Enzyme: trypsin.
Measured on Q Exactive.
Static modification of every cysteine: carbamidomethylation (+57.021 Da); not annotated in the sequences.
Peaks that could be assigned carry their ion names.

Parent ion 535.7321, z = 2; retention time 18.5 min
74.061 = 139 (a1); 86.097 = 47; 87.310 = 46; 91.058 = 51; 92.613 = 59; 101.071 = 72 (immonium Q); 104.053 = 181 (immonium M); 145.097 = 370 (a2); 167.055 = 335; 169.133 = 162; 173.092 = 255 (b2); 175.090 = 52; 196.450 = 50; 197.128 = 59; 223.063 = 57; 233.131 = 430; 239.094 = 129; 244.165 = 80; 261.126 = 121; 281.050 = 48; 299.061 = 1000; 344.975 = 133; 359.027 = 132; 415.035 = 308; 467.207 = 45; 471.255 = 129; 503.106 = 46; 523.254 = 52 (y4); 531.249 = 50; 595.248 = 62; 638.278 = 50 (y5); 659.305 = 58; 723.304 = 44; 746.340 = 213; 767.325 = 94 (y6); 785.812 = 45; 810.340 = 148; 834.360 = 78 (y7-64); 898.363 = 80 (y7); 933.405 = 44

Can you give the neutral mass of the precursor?
Multiplying (m/z − 1.00728) by 2 gives a neutral mass of 1069.450 Da.

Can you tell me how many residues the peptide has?
9 residues.

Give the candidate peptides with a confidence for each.
TAMEDTM[+15.9949]QK [probable, 90%]

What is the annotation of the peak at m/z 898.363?
The annotation at m/z 898.363 is y7, which stands for the last 7 residues (MEDTMQK), charge 1+.

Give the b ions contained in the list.
b2.

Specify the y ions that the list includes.
y4, y5, y6 and y7.